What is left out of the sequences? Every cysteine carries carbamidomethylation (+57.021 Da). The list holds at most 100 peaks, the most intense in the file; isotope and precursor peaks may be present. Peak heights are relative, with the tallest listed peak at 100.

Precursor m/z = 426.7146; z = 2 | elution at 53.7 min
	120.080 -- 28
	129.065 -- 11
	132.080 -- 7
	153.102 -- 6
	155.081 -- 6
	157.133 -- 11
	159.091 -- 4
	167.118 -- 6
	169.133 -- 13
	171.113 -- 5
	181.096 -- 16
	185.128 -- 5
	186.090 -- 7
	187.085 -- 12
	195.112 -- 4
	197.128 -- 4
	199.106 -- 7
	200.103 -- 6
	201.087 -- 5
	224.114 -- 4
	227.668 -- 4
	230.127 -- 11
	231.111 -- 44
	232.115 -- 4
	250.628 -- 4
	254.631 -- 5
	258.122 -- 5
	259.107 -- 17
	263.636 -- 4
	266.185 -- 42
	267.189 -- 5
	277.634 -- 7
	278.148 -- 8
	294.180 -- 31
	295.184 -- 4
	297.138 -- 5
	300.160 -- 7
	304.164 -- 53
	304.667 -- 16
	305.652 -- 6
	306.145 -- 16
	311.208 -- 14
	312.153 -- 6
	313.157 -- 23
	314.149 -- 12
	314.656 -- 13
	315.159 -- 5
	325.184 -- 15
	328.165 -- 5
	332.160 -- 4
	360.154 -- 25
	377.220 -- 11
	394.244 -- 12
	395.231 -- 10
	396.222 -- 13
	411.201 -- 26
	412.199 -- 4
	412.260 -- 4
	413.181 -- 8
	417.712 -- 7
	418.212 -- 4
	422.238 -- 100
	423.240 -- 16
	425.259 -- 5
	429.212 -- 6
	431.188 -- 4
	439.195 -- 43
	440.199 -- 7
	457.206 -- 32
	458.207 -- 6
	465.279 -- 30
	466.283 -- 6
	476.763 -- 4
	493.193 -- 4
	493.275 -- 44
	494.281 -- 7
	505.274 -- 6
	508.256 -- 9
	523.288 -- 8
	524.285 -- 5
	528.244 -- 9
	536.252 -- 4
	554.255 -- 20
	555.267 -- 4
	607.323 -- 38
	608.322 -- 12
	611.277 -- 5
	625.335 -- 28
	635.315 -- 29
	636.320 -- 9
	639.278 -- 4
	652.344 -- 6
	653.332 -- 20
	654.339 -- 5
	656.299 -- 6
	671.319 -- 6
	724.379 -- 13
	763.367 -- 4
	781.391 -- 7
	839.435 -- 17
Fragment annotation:
  120.08 imm F
  294.18 y2
  295.18 y2 13C
  332.16 a3
  360.15 b3
  413.18 b4-H2O
  417.71 precursor-H2O^2+
  418.21 precursor-H2O^2+ 13C
  422.24 y3
  423.24 y3 13C
  493.28 y4
  494.28 y4 13C
Match: EVMAQFK, 60%
Precursor neutral mass: 851.415 Da

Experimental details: Organism: Homo sapiens. The sample: material: colon biopsy tissue; clinical group: severe ulcerative colitis; treatment: none (no infliximab history). The enzyme used for digestion was trypsin. Measured on Orbitrap Exploris 480 (HCD).